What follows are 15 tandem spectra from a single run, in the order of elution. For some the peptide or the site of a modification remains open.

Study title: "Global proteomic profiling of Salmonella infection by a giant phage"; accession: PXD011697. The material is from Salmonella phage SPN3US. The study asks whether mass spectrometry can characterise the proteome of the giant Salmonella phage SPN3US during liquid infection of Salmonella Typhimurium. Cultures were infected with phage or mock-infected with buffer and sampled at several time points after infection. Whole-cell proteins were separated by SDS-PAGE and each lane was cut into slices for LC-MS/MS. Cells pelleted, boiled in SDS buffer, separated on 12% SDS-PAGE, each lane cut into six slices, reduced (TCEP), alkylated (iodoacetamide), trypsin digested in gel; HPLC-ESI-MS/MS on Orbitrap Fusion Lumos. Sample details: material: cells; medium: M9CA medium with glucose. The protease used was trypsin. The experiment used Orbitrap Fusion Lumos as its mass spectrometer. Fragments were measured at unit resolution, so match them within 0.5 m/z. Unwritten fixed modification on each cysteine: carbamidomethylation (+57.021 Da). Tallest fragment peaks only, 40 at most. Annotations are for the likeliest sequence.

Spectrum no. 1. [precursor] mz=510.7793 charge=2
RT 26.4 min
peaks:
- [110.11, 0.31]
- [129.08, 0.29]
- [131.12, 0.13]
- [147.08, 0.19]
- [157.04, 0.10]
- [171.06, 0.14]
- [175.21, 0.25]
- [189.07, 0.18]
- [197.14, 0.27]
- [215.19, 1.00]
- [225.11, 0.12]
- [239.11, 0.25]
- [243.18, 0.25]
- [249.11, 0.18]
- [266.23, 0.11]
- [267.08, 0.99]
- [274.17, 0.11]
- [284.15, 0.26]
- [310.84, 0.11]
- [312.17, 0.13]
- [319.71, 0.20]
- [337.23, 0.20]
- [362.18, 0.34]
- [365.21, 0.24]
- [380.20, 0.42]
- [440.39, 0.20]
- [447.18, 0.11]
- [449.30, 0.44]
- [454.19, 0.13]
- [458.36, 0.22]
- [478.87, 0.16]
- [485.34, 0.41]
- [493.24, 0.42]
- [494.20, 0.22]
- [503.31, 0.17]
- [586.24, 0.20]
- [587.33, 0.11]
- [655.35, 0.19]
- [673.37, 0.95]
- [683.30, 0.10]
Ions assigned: nothing assigned
Likeliest peptide: unassigned
Observed mass: 1019.544 Da

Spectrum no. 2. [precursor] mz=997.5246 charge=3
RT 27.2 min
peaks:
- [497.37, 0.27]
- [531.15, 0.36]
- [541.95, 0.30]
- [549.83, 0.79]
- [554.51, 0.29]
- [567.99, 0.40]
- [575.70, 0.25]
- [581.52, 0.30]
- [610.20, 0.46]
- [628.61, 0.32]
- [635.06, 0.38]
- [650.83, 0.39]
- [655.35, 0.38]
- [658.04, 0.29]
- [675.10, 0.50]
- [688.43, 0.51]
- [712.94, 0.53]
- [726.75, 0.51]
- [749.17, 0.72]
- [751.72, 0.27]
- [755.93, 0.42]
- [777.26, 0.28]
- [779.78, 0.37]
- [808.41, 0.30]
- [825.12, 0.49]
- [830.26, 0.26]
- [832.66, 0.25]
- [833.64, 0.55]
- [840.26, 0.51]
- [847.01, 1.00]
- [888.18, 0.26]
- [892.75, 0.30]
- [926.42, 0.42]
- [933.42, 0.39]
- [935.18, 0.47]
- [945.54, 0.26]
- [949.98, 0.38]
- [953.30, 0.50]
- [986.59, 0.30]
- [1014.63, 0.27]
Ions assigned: nothing assigned
Likeliest peptide: no confident match
Observed mass: 2989.552 Da

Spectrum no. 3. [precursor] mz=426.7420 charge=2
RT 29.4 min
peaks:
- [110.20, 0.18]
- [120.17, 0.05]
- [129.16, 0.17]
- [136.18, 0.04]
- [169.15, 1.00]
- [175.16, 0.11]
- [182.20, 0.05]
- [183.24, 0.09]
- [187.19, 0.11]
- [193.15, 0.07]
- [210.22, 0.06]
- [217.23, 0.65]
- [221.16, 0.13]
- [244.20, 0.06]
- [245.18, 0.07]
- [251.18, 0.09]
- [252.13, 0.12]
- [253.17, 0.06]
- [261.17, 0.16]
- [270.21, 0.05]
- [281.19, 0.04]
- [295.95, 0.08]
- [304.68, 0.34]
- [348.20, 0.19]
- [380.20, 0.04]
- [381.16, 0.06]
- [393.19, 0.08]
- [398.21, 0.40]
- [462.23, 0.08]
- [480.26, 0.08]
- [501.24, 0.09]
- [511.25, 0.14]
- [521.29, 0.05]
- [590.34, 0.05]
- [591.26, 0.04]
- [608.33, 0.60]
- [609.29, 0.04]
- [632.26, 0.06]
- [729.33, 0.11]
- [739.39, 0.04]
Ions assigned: 261.17 -> y2, 398.21 -> y3, 511.25 -> y4, 608.33 -> y5, 304.68 -> y5++, 739.39 -> y6, 245.18 -> b2, 129.16 -> y1-H2O, 244.20 -> y2-NH3, 380.20 -> y3-H2O, 381.16 -> y3-NH3, 590.34 -> y5-H2O, 217.23 -> a2, 110.20 -> Imm-H, 609.29 -> y5 isotope
Likeliest peptide: LMPLHNK
Certainty: fairly confident, 95%
Competing matches: none close
Modified residues: none
Molecular formula: C38H65N11O9S
Observed mass: 851.469 Da

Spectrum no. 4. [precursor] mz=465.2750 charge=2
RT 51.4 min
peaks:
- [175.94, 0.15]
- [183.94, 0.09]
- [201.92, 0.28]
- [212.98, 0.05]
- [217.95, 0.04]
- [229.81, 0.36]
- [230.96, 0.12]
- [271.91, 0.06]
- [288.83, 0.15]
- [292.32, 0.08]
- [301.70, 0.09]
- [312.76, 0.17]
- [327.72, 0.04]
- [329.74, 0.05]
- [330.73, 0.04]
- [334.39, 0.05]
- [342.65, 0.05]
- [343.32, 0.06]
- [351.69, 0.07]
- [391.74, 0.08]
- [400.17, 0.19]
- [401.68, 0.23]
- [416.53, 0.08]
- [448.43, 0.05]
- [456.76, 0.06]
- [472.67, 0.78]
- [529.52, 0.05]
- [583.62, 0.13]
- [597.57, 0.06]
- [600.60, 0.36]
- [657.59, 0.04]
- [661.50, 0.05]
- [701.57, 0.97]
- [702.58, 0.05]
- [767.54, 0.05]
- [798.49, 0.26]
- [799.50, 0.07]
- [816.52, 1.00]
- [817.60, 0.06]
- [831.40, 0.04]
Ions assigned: 401.68 -> y3, 472.67 -> y4, 600.60 -> y5, 701.57 -> y6, 816.52 -> y7, 529.52 -> b5, 583.62 -> y5-NH3, 798.49 -> y7-H2O, 400.17 -> y7-H2O++, 702.58 -> y6 isotope, 799.50 -> y7-H2O isotope, 817.60 -> y7 isotope
Likeliest peptide: IDTQAILR
Certainty: leaning, 80%
Competing matches: none close
Observed mass: 928.535 Da

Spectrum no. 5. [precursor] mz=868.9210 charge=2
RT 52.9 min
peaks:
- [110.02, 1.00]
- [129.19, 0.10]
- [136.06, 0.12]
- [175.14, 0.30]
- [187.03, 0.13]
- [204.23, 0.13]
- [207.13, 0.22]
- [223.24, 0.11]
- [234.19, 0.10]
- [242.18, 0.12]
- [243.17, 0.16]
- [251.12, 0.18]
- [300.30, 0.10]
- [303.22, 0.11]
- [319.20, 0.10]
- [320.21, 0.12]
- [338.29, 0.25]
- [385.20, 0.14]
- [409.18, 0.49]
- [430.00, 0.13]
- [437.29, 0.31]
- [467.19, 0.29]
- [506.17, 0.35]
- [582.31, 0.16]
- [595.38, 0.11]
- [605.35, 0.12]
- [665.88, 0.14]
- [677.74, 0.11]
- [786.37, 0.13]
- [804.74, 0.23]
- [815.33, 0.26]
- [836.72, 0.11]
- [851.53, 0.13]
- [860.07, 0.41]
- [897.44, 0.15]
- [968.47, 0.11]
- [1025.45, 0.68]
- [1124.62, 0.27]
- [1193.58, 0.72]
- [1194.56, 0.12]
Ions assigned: nothing assigned
Likeliest peptide: unknown
Observed mass: 1735.827 Da

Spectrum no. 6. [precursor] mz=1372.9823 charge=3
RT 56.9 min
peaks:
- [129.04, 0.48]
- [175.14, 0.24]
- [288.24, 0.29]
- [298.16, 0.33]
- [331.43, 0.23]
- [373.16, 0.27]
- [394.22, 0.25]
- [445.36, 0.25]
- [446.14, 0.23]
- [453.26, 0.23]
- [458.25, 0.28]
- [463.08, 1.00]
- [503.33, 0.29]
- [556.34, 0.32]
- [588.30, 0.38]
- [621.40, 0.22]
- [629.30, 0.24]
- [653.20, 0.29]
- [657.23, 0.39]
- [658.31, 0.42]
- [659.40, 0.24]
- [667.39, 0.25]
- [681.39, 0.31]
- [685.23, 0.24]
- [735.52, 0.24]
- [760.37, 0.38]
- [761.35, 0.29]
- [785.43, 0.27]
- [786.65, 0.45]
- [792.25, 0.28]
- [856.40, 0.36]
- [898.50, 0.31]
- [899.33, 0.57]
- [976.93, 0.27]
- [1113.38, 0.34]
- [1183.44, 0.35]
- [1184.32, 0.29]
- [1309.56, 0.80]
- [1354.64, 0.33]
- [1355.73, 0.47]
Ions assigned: nothing assigned
Likeliest peptide: no confident match
Observed mass: 4115.925 Da

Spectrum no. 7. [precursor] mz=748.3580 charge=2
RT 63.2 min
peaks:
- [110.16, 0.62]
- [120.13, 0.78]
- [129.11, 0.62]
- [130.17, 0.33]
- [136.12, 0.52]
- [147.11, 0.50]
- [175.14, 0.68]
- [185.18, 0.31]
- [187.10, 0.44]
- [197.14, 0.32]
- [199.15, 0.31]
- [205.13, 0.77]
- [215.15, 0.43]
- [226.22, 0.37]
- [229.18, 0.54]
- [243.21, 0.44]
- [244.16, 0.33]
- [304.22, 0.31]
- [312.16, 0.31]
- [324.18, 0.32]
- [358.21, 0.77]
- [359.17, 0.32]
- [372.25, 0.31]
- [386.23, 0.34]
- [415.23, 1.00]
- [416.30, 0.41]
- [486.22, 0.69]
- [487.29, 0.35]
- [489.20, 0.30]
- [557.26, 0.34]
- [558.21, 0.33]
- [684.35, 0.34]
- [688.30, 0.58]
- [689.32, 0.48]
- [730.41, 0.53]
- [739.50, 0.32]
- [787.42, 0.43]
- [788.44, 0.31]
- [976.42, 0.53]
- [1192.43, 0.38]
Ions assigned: nothing assigned
Likeliest peptide: none found
Observed mass: 1494.701 Da

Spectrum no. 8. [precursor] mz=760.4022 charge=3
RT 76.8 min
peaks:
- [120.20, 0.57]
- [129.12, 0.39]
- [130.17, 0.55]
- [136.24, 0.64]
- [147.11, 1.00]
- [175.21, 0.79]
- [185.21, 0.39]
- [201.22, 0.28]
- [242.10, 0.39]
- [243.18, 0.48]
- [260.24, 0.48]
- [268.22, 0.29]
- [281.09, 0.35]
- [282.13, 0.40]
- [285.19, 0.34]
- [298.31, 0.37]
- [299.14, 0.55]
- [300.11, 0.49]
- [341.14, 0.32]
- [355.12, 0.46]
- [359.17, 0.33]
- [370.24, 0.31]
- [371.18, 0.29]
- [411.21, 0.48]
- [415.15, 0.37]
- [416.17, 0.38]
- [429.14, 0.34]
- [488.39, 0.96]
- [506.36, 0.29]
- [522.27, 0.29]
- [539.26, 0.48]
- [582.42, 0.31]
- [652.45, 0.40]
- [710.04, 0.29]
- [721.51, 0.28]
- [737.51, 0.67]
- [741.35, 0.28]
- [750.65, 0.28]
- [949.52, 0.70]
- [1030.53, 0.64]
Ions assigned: nothing assigned
Likeliest peptide: no reliable match
Observed mass: 2278.185 Da

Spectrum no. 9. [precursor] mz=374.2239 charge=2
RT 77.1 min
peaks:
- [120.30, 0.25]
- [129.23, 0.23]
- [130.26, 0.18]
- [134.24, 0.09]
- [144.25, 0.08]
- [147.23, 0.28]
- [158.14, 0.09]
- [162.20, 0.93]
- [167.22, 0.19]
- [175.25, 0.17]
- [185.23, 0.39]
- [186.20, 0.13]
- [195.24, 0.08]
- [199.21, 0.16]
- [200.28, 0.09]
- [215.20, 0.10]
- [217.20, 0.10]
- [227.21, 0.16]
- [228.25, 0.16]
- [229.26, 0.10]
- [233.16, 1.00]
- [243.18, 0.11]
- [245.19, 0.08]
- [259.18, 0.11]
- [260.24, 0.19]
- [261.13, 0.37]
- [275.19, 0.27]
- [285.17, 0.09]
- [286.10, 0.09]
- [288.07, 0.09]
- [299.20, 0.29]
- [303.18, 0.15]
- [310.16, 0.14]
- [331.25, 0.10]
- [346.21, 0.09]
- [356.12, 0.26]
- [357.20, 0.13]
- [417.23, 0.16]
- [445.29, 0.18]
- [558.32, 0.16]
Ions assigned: nothing assigned
Likeliest peptide: no peptide assigned
Observed mass: 746.433 Da

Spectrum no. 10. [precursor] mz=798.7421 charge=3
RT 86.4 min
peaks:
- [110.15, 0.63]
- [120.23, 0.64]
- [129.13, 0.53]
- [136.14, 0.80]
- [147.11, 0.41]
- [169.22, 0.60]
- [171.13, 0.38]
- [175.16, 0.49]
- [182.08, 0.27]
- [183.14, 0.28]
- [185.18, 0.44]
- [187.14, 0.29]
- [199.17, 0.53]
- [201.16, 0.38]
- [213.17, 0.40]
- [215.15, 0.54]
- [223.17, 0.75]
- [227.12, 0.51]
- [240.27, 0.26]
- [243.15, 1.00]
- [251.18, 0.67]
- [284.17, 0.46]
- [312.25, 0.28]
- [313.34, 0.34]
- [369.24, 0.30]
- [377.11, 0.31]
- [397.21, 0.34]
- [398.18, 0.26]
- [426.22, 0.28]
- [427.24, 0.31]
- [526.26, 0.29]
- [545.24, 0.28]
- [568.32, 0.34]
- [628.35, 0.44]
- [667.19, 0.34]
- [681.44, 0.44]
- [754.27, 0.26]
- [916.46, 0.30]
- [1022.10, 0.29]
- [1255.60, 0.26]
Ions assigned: 147.11 -> y1, 175.16 -> y3++, 1022.10 -> y18++, 251.18 -> b2, 227.12 -> b4++, 568.32 -> b5, 129.13 -> y1-H2O, 223.17 -> a2, 110.15 -> Imm-H, 136.14 -> Imm-Y
Likeliest peptide: HITTDYKDETGVLLQALM[Oxidation]AMK
Certainty: leaning, 65%
Competing matches: HITTDYKDETGVLLQALMAM[Oxidation]K (doubtful, 25%)
The doubt is over which residue is modified.
Observed mass: 2393.204 Da

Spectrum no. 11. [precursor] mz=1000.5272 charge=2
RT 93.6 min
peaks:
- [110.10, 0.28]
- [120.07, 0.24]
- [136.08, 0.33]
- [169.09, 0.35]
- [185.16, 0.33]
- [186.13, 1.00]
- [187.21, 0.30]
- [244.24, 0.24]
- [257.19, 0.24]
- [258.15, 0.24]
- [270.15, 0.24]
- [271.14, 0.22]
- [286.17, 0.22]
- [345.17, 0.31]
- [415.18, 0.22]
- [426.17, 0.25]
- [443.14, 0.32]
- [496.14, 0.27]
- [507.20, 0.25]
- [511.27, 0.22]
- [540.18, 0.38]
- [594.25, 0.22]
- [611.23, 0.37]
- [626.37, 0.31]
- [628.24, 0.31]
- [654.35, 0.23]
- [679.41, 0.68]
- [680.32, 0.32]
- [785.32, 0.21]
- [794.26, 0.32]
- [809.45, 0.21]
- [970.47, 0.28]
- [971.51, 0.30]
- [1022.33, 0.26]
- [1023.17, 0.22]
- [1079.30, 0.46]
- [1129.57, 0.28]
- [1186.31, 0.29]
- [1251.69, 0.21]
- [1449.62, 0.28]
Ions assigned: nothing assigned
Likeliest peptide: no reliable match
Observed mass: 1999.040 Da

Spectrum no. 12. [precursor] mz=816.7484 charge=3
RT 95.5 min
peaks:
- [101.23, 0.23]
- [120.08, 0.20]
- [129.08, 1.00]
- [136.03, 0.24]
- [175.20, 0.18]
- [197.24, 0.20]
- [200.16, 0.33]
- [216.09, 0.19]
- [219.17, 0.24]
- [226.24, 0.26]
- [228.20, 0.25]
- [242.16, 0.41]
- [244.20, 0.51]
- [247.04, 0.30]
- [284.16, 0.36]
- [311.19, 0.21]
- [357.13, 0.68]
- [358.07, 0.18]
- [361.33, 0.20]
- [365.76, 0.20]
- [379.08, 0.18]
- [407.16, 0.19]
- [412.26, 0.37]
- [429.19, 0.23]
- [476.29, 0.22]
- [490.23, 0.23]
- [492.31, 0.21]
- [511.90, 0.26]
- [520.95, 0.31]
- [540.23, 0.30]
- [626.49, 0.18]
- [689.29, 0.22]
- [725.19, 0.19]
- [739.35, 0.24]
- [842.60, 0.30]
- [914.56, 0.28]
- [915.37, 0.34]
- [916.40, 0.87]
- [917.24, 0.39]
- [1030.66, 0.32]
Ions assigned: nothing assigned
Likeliest peptide: no peptide assigned
Observed mass: 2447.223 Da

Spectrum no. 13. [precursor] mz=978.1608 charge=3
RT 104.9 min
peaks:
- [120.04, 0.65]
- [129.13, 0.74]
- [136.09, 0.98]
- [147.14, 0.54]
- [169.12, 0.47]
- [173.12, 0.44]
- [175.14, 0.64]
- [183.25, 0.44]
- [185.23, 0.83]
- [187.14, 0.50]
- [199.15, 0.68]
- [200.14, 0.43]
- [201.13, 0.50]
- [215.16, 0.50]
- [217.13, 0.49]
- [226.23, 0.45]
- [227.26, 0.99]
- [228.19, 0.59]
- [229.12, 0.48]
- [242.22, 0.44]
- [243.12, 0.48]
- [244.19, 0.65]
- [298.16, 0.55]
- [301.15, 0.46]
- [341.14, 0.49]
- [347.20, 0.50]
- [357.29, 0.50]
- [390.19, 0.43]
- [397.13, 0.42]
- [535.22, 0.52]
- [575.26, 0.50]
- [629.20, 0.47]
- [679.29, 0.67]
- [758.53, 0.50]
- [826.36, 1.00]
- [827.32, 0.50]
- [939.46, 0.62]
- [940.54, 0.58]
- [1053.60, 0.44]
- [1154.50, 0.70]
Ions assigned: nothing assigned
Likeliest peptide: unassigned
Observed mass: 2931.461 Da

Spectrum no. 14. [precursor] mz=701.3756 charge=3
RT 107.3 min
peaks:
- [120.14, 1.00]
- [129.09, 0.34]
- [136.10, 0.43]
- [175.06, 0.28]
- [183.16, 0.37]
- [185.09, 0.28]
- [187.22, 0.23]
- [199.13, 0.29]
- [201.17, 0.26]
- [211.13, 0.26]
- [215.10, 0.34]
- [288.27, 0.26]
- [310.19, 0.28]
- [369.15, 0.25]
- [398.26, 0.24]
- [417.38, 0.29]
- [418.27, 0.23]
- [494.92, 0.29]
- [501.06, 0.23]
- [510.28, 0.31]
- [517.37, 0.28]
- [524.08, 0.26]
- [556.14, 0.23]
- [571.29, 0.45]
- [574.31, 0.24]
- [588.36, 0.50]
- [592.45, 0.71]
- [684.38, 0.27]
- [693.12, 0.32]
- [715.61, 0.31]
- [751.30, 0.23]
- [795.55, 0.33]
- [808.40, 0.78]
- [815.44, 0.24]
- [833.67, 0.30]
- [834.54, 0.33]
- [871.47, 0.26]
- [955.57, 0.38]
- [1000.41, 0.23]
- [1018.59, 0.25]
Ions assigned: 175.06 -> y1, 288.27 -> y2, 571.29 -> y5, 684.38 -> y6, 1000.41 -> y10, 501.06 -> y10++, 129.09 -> b2, 556.14 -> b6, 955.57 -> b20-H2O++, 120.14 -> Imm-F
Likeliest peptide: GAADKLFINTAGMGAIPADIR
Certainty: fairly confident, 85%
Competing matches: none close
Modified residues: none
Molecular formula: C92H152N26O28S
Observed mass: 2101.105 Da

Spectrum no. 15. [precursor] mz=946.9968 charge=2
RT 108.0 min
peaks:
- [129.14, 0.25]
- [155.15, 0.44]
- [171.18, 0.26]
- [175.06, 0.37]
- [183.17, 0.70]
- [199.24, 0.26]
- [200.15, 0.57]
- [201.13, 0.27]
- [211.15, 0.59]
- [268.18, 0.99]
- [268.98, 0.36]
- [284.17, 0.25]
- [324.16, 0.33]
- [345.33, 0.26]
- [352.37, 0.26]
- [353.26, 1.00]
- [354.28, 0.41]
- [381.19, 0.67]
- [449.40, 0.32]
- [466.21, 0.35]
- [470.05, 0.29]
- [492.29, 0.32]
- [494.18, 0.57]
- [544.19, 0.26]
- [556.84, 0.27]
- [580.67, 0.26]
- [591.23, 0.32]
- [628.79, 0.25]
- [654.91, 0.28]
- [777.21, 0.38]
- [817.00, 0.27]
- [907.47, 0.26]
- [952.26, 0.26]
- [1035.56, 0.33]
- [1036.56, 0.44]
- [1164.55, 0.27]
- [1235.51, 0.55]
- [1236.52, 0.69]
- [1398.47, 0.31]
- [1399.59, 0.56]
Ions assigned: 175.06 -> y1, 345.33 -> y3, 492.29 -> y4, 591.23 -> y5, 777.21 -> y7, 1035.56 -> y9, 1164.55 -> y10, 1235.51 -> y11, 1398.47 -> y12, 171.18 -> b2, 268.18 -> b3, 381.19 -> b4, 494.18 -> b5
Likeliest peptide: LGPLLYAEEEGEVFLGR at M+1
Certainty: fairly confident, 90%
Competing matches: none close
Modified residues: none
Molecular formula: C87H134N20O27
Observed mass: 1891.979 Da (M+1 peak)